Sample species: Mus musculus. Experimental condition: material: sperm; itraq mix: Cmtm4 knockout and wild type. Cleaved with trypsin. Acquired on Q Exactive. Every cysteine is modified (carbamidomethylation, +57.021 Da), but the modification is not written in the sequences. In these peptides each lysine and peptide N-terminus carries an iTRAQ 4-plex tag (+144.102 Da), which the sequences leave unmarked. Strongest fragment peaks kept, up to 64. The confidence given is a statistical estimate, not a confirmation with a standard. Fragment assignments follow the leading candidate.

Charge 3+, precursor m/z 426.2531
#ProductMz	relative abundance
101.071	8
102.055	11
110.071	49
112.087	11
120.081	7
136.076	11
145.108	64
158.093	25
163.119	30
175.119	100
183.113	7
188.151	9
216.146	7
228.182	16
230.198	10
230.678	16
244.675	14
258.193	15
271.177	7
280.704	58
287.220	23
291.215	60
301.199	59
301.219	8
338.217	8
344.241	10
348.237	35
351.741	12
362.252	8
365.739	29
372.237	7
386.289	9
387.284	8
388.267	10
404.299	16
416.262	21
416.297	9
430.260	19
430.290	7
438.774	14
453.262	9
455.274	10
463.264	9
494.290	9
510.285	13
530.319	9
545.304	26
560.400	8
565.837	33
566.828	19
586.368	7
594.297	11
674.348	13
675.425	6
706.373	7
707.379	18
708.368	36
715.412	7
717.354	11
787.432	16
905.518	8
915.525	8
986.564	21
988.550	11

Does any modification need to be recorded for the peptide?
No, none.

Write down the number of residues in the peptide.
The peptide has 8 residues.

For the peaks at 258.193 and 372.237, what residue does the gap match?
A gap of 114.044 fits asparagine (N), residue mass 114.043.

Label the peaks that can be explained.
102.055 [imm. E]; 112.087 [imm. R-NH3]; 145.108 [cleaved tag]; 158.093 [y(1)-NH3]; 175.119 [y(1)]; 230.198 [a(1)]; 258.193 [b(1)]; 280.704 [y(3)(2+)]; 338.217 [y(4)(2+)]; 344.241 [a(2)]; 372.237 [b(2)]; 430.290 [y(2)-NH3]; 453.262 [y(6)(2+)]; 455.274 [b(3)-H2O]; 510.285 [y(7)(2+)]; 560.400 [y(3)]; 675.425 [y(4)]; 717.354 [b(5)]; 905.518 [y(6)]

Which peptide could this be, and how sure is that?
1) LNTEDIKR: 0.99

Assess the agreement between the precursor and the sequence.
Calculation gives m/z 426.2536, hence an error of -1.2 ppm.